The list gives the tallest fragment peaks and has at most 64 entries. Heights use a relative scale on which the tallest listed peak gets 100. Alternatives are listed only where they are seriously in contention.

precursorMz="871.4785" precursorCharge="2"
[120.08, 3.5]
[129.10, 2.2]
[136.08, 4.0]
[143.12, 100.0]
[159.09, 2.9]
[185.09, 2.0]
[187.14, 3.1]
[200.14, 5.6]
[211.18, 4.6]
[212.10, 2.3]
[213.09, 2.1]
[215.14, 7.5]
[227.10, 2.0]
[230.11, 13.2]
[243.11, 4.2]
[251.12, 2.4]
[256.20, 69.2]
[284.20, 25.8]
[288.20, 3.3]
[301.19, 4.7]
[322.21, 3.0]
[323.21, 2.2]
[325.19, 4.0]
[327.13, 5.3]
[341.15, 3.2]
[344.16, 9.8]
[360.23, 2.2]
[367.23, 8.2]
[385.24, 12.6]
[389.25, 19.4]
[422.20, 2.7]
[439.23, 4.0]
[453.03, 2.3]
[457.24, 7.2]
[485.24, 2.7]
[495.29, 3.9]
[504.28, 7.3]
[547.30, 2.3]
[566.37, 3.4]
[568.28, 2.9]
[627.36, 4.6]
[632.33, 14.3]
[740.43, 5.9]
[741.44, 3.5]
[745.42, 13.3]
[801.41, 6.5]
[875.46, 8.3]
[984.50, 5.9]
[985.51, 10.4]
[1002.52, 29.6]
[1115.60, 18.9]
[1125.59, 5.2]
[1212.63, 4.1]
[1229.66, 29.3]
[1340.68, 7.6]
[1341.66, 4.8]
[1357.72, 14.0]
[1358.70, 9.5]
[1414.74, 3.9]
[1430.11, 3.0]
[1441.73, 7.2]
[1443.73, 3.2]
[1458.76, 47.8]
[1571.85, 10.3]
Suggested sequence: [Carbamidomethyl]-ILTQNIQEIQDTIR (0.85) / anything else (0.15)
Modifications: carbamidomethylation on the N-terminus
Chemical formula: C74H128N22O26
Monoisotopic mass: 1740.9370 Da
Precursor error: +3.1 ppm
Intensity explained: 81%
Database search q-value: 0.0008
Peak annotations:
mz,ion
143.12,a1
187.14,int. LT-CO
212.10,int. TQ-H2O
215.14,int. LT
230.11,int. TQ
243.11,int. QN
256.20,a2
284.20,b2
288.20,y2
344.16,int. TQN
367.23,b3-H2O
385.24,b3
389.25,y3
457.24,int. LTQN
485.24,int. NIQE
495.29,b4-H2O
504.28,y4
627.36,b5
632.33,y5
740.43,b6
745.42,y6
984.50,y8-H2O
985.51,y8-NH3
1002.52,y8
1115.60,y9
1212.63,y10-NH3
1229.66,y10
1340.68,y11-NH3
1357.72,y11
1441.73,y12-NH3
1458.76,y12
1571.85,y13

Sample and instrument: The material is from Mus musculus. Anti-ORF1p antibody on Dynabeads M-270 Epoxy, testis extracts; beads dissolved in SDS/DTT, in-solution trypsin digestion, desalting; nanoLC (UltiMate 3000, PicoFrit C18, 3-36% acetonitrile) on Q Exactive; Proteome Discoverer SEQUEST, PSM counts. Conditions of this sample: strain: C57BL/6; material: testis extract; genotype: Mael knockout; time: 3 months of age; treatment: anti-ORF1p immunoprecipitation; rnase treatment: RNase A, T1 and I. Proteins were proteolysed with trypsin. MS/MS on Q Exactive, fragmentation by HCD.